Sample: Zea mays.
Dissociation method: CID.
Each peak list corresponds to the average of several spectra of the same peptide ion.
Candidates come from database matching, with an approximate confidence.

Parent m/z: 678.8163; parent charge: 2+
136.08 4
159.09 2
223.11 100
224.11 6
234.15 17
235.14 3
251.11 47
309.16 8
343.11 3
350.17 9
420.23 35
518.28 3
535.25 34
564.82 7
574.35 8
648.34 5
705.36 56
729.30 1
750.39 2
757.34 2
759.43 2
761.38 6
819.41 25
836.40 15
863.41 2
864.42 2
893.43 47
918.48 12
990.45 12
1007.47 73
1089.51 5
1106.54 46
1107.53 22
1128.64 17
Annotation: 234.15 y2 +SK; 420.23 y3 +W; 535.25 y4 +D; 648.34 y5 +I; 705.36 y6 +G; 836.40 y7 +M; 893.43 y8 +G; 1007.47 y9 +N; 1106.54 y10 +V; 251.11 b2 +SY; 350.17 b3 +V; 990.45 y9-NH3; 1089.51 y10-NH3; 223.11 a2; 136.08 immonium Y; 159.09 immonium W; 1107.53 y10 isotope
Proposed peptides: {"SYVNGMGIDWSK": "high"}
Formula: C60H89N15O19S | Backbone bonds with an ion: 9 of 11 | Order not fixed by the main ion series: S1-Y2, S11-K12